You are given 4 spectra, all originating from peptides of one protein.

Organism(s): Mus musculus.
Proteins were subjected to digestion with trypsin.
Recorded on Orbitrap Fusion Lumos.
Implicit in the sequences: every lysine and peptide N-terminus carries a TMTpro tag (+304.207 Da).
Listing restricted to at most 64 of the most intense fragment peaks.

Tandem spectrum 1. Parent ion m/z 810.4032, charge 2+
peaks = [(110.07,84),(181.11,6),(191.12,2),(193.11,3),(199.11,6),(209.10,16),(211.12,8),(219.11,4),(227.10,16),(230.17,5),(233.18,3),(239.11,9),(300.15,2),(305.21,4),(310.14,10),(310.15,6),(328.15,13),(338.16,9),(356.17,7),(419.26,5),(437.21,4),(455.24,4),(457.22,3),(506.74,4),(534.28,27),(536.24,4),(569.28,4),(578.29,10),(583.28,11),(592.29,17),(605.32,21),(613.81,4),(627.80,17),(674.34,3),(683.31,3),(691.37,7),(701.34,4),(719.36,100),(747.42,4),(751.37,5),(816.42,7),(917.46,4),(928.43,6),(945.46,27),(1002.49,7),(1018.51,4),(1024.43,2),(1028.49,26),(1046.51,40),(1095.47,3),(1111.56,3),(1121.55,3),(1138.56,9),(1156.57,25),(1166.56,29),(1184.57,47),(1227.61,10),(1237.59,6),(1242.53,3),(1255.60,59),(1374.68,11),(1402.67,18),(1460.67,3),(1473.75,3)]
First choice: NDANPETHAFVT, probability 99%
Assignments:
419.26	b1
534.28	b2
605.32	b3
719.36	b4
816.42	b5
945.46	b6
1046.51	b7
592.29	b8++
627.80	b9++
701.34	b10++
928.43	b6-NH3
1028.49	b7-H2O
583.28	b8-H2O++
691.37	a4
917.46	a6
1018.51	a7
181.11	internal HA-CO
191.12	internal AF-CO
199.11	internal PE-CO
209.10	internal HA
211.12	internal TH-CO
219.11	internal AF
227.10	internal PE
239.11	internal TH
310.14	internal PET-H2O
310.15	internal THA
328.15	internal PET
356.17	internal HAF
455.24	internal HAFV
457.22	internal THAF
536.24	internal PETHA
683.31	internal PETHAF
110.07	imm. H
305.21	cleaved tag

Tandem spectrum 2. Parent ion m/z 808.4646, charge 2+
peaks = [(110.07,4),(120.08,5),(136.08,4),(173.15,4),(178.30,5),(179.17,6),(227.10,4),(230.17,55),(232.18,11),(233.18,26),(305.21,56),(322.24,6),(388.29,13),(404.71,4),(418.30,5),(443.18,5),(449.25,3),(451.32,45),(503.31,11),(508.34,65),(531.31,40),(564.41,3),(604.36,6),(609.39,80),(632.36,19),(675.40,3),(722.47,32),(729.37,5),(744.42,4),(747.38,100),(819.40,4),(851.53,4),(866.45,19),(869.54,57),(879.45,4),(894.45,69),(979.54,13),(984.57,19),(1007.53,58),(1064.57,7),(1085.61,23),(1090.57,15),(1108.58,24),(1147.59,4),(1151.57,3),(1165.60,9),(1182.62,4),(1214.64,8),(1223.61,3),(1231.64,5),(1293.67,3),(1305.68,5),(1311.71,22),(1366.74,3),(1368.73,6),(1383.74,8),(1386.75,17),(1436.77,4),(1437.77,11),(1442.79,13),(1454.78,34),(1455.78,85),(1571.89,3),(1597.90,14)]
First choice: PETDFLTGK, probability 99%
Assignments:
451.32	y1
508.34	y2
609.39	y3
722.47	y4
869.54	y5
984.57	y6
1085.61	y7
531.31	b2
632.36	b3
747.38	b4
894.45	b5
1007.53	b6
1108.58	b7
1165.60	b8
851.53	y5-H2O
729.37	b4-H2O
1090.57	b7-H2O
1147.59	b8-H2O
503.31	a2
604.36	a3
866.45	a5
979.54	a6
120.08	imm. F
305.21	cleaved tag

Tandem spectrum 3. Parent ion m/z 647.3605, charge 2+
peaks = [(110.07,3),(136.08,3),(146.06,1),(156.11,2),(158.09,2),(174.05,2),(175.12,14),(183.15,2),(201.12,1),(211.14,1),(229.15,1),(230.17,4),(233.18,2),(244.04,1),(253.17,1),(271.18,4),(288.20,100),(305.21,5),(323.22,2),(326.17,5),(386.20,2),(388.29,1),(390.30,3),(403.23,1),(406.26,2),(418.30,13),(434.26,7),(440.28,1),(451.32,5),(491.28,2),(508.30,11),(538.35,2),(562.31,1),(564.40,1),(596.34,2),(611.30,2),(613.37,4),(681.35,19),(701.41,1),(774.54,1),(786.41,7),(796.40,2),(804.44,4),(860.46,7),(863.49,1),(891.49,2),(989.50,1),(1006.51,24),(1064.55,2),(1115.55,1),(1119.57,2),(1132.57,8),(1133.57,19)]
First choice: EGW(+3.99)PLDIR, probability 90%
Assignments:
175.12	y1
288.20	y2
403.23	y3
613.37	y5
860.46	y7
434.26	b1
491.28	b2
681.35	b3
891.49	b5
1006.51	b6
158.09	y1-NH3
271.18	y2-NH3
386.20	y3-NH3
596.34	y5-NH3
786.41	y6-NH3
406.26	a1
863.49	a5
183.15	internal PL-CO
211.14	internal PL
326.17	internal PLD
305.21	cleaved tag

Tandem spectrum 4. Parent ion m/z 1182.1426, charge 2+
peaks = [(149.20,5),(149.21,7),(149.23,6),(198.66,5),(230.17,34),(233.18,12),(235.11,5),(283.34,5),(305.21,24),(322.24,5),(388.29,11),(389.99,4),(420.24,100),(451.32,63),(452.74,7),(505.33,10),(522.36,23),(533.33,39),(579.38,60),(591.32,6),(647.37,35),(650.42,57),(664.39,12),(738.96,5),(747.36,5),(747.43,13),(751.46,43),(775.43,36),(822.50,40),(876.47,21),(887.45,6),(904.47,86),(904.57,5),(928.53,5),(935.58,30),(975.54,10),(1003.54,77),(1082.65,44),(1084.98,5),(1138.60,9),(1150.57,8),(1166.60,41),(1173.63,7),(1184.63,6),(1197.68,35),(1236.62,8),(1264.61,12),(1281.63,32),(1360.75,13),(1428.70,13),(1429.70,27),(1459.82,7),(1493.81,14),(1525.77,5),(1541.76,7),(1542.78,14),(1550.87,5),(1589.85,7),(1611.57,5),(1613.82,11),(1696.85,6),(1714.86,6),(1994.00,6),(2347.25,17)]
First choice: DINQEVYN(+0.98)FLATAGAK, probability 99%
Assignments:
451.32	y1
522.36	y2
579.38	y3
650.42	y4
751.46	y5
822.50	y6
935.58	y7
1082.65	y8
1197.68	y9
1360.75	y10
1459.82	y11
420.24	b1
533.33	b2
647.37	b3
775.43	b4
904.47	b5
1003.54	b6
1166.60	b7
1281.63	b8
1428.70	b9
887.45	b5-NH3
1264.61	b8-NH3
1696.85	b12-NH3
505.33	a2
747.43	a4
876.47	a5
975.54	a6
1138.60	a7
1173.63	parent-NH3++
305.21	cleaved tag

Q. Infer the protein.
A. Aconitate hydratase, mitochondrial (Aco2, Q99KI0).

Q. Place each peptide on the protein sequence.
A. DINQEVYNFLATAGAK (145-160), EGWPLDIR (371-378), NDANPETHAFVT (480-491), PETDFLTGK (509-517).

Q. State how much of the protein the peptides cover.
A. Of the 780 residues in the protein, the peptides cover 45, or 6%.